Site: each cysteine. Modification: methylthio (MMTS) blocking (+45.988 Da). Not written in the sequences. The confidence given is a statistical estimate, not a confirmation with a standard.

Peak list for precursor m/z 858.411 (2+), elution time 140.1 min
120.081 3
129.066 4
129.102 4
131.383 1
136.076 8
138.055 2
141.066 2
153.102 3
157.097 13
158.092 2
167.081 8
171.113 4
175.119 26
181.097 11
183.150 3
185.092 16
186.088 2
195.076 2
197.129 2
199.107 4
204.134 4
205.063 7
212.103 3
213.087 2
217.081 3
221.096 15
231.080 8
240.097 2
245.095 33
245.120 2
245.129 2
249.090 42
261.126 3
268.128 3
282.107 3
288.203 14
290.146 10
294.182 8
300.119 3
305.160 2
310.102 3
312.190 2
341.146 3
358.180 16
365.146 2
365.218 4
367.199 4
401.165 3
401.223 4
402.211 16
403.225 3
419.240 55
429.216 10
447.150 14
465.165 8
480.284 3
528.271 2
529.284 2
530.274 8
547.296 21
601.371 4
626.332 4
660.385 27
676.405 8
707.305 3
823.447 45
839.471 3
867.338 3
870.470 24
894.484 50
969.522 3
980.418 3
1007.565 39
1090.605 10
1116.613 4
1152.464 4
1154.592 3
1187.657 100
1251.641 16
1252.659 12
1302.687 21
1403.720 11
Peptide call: M(ox)TTDPM(ox)LAYLQPFR (confidence 0.99)
Mods: oxidation on M1 and oxidation on M6
Molecular formula: C76H118N18O23S2
Calculated mass: 1714.8059 Da
Explained intensity: 71%
Backbone bonds with an ion: 10 of 13
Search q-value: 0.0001
Identified fragments: 1187.657 is y10-CH4SO; 419.240 is y3; 894.484 is y7; 823.447 is y6; 249.090 is b2; 1007.565 is y8; 245.095 is internal PM(ox); 660.385 is y5; 175.119 is y1; 547.296 is y4; 1302.687 is y11-CH4SO; 185.092 is b2-CH4SO; 402.211 is y3-NH3; 358.180 is internal PM(ox)L; 221.096 is a2; 447.150 is b4-H2O; 1090.605 is y9-CH4SO; 429.216 is internal PM(ox)LA; 231.080 is b2-H2O; 465.165 is b4; 136.076 is immonium Y; 530.274 is y4-NH3; 626.332 is y10^2; 120.081 is immonium F; 1154.592 is y9; 401.165 is b4-CH4SO; 217.081 is internal TD; 261.126 is internal M(ox)L; 305.160 is y2-NH3; 529.284 is y4-H2O; 245.129 is internal PF; 213.087 is internal DP; 158.092 is y1-NH3

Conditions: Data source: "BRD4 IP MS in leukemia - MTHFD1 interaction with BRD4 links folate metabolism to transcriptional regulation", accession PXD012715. organism=Homo sapiens. Recorded for this sample: strain: MV4-11; material: nuclear extract of leukemia cells; treatment: anti-BRD4 pull-down; extract: BRD4 immunopurification, on-bead digest. Digestion of the proteins employed trypsin. Acquisition: HCD on Q Exactive.